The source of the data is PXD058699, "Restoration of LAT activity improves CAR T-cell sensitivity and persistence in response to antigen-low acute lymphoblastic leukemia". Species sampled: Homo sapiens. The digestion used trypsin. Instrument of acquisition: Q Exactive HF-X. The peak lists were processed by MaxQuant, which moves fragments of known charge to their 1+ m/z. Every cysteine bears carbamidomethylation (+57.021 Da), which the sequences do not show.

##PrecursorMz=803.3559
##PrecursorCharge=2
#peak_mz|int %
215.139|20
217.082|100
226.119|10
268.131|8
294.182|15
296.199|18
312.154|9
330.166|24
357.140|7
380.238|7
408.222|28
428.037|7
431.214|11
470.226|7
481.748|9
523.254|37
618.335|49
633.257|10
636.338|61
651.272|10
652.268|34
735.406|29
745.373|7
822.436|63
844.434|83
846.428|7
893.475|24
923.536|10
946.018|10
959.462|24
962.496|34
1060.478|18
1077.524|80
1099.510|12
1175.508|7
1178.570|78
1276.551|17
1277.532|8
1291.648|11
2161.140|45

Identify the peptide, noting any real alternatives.
SELTDS[Phospho]ASVLDNFK (confidence 99%)

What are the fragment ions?
294.182	y2
408.222	y3
523.254	y4
636.338	y5
735.406	y6
822.436	y7
893.475	y8
1060.478	y9
1175.508	y10
1276.551	y11
217.082	b2
330.166	b3
431.214	b4
618.335	y5-18
962.496	y9-98
481.748	y9-98^2+
1077.524	y10-98
1178.570	y11-98
1291.648	y12-98
312.154	b3-18
215.139	internal LT

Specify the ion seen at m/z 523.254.
You are looking at y4 at m/z 523.254, which corresponds to the last 4 residues (DNFK), charge 1+.

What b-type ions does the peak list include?
b2, b3 and b4.